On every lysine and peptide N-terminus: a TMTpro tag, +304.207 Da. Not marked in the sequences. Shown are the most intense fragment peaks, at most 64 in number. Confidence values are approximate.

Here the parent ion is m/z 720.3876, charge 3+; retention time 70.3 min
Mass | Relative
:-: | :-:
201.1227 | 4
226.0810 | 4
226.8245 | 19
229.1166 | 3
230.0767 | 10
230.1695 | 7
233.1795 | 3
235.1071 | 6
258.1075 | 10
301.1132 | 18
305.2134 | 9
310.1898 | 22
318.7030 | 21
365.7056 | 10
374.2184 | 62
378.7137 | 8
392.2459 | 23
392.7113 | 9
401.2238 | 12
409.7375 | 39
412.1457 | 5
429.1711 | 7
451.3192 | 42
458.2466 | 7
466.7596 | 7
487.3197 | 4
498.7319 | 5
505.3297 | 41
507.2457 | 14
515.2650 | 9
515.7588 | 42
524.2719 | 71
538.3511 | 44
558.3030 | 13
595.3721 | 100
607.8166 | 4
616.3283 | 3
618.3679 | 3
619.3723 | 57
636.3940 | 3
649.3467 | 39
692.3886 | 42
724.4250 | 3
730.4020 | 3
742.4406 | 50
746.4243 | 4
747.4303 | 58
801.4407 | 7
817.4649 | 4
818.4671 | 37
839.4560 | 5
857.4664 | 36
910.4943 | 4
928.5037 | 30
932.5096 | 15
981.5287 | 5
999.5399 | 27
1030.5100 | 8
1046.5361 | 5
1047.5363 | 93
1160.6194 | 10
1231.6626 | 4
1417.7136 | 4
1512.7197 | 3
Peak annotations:
y1 +K 451.3192
y2 +S 538.3511
y3 +G 595.3721
y4 +F 742.4406
y5 +D 857.4664
y6 +A 928.5037
y7 +A 999.5399
b1 +S 392.2459
b2 +L 505.3297
b3 +N 619.3723
b4 +Q 747.4303
b5 +A 818.4671
b6 +N 932.5096
b7 +D 1047.5363
b8 +I 1160.6194
b9 +A 1231.6626
b11 +AD 1417.7136
y4-H2O 724.4250
y5-H2O 839.4560
y6-H2O 910.4943
y7-H2O 981.5287
b2-H2O 487.3197
b4-NH3 730.4020
b5-NH3 801.4407
b7-NH3 1030.5100
internal DI-CO 201.1227
internal DI 229.1166
internal ND 230.0767
internal AAD 258.1075
internal AND 301.1132
internal QAND 429.1711
whole tag 305.2134
Ranked matches:
1. SLNQANDIAADFGSK (confidence 0.99)
Modified residues: only the fixed ones
Elemental formula: C81[13C]14H153N21[15N]4O31
Calculated mass: 2158.1515 Da
Bond coverage: 14 of 14
Measured neutral mass: 2158.141 Da
Residues whose order the peaks leave open: none

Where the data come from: Digested with trypsin. The data come from Orbitrap Fusion Lumos.